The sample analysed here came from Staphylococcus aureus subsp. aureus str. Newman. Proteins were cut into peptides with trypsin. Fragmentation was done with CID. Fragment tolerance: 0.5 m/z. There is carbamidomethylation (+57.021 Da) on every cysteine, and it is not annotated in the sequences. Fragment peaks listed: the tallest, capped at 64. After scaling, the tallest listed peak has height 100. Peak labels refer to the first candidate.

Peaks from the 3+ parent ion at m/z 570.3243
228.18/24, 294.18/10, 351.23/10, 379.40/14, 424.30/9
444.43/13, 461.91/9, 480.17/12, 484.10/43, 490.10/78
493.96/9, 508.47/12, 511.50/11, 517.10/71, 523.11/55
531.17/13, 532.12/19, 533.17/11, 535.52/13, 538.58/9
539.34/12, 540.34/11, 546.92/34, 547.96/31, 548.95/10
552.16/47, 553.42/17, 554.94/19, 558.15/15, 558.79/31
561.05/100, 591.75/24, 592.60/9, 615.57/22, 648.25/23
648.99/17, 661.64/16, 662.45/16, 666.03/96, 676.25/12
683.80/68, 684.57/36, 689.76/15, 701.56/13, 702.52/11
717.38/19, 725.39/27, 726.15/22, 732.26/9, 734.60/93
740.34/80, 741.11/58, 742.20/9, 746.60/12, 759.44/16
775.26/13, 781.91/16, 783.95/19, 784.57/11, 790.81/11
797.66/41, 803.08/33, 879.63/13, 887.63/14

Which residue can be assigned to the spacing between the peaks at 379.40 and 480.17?
The residue matching the gap of 100.77 is threonine (T), residue mass 101.05.

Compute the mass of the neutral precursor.
By the relation M = (m/z − 1.00728) × 3, M is 1707.951 Da.

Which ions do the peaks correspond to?
379.40 b4, 444.43 y8^2 or y12^3, 480.17 b5, 490.10 y13^3, 508.47 y9^2, 523.11 y14^3, 546.92 y15^3, 558.79 y10^2, 561.05 b11^2, 615.57 y11^2, 666.03 y12^2, 717.38 y6, 734.60 y13^2, 746.60 b14^2, 781.91 b15^2, 783.95 y14^2, 887.63 y8

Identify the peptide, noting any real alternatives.
1. AAVHTITQGLEKELAK 0.99

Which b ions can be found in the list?
b4, b5, b11, b14 and b15.

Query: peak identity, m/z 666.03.
The peak at m/z 666.03 comes from y12^2, that is, the last 12 residues (TITQGLEKELAK), charge 2+.